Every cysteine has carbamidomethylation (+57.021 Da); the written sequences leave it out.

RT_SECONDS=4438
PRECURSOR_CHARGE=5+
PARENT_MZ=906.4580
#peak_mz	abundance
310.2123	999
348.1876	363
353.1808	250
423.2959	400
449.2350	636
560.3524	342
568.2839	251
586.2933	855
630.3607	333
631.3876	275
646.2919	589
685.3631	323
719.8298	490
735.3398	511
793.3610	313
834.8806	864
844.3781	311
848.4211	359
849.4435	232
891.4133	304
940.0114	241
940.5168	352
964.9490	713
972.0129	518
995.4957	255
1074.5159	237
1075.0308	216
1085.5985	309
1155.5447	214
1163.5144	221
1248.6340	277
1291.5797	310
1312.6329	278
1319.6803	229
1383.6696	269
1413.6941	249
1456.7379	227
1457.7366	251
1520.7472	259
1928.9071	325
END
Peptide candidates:
1. DGQNTPHYHLQFFTLEPNSVFLPVLLHAAM(ox)VFYVHTGSGK [strong]
PTMs: oxidation on M30; Elemental formula: C211H307N53O57S; Error: +1.4 ppm; Explained intensity: 77%; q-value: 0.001; Observed mass: 4527.254 Da; Order not shown by the fragments: D1-L10, T14-E16, P17-L22, P23-H27, A29-V31, G37-K40
Explained peaks:
310.21	internal LPV
348.19	y4
423.30	internal LPVL
449.24	y5
560.35	internal PVLLH
568.28	y6-H2O
586.29	y6
631.39	internal PVLLHA
646.29	b11^2
685.36	y7
719.83	b12^2
793.36	b13^2
834.88	b14-H2O^2
848.42	y8
940.01	y18-CH4SO^2
940.52	y18-CH4SO^2 13C
964.95	b16^2
972.01	y18^2
995.50	y9
1163.51	b10
1248.63	y12-CH4SO
1291.58	b11
1312.63	y12
1319.68	y13-CH4SO
1383.67	y13
1456.74	y14-CH4SO
1457.74	y14-CH4SO 13C
1928.91	b16

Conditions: Protease used: trypsin. Fragmentation: HCD.